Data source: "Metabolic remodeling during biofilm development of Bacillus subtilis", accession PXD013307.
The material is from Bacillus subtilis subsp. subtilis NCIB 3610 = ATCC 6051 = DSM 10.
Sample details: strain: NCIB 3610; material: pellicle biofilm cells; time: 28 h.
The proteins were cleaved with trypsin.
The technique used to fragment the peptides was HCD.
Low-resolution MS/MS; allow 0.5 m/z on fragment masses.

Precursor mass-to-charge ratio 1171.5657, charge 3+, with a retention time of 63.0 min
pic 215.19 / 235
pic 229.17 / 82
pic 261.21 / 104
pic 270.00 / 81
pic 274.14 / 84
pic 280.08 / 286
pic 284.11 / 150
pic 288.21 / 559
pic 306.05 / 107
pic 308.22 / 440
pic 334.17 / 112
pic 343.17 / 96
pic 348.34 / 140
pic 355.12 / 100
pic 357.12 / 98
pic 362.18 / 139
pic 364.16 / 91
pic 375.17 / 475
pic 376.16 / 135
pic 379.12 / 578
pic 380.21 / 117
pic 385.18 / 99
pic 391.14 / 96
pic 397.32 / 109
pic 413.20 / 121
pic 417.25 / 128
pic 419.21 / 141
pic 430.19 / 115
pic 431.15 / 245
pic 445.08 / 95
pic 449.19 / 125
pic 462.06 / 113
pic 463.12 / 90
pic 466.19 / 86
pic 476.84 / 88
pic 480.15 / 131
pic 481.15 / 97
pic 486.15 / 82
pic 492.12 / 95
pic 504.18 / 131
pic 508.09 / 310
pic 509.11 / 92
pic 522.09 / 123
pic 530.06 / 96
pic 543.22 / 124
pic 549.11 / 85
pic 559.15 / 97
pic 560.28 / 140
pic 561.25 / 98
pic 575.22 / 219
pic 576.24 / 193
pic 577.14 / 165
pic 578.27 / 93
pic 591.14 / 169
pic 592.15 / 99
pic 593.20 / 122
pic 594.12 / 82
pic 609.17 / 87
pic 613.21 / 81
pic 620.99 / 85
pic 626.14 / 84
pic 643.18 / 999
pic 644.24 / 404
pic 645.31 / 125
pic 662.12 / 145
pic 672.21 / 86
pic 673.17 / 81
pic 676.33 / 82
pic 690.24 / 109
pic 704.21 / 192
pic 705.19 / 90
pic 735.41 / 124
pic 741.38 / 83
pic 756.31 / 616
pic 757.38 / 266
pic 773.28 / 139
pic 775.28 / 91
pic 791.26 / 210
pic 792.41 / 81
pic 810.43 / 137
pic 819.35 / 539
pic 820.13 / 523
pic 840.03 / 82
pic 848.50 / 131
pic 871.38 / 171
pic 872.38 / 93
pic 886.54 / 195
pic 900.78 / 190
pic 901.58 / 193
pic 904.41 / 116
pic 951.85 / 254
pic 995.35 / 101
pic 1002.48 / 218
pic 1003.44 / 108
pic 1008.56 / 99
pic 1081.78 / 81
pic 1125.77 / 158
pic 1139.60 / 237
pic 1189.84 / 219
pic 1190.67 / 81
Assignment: TIC(+57.02)FAESLGGVESFITYPATQTHMDIPEEIR - 99%
Calculated mass: 3511.6640 Da | Share of listed intensity explained: 34% | Cleavages seen: 13 of 30 | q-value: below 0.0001 | Protein: Cystathionine gamma-synthase/O-acetylhomoserine (thiol)-lyase (metI, O31631) | Observed mass: 3511.675 Da | Order not fixed by the main ion series: T1-I2, F4-A5, E6-V11, E12-S13, F14-Y17, P18-T22, P27-E28, I30-R31
Peak identities: {"288.21": "y2 +IR", "417.25": "y3 +E", "643.18": "y5 +PE", "756.31": "y6 +I", "871.38": "y7 +D", "1002.48": "y8 +M", "1139.60": "y9 +H", "819.35": "y14^2", "1081.78": "y18^2", "1189.84": "y20^2 +ES", "215.19": "b2 +TI", "375.17": "b3 +C(+57.02)", "593.20": "b5 +FA", "357.12": "b3-18", "904.41": "b8-18", "376.16": "b3 13C", "644.24": "y5 13C", "757.38": "y6 13C", "872.38": "y7 13C", "1003.44": "y8 13C"}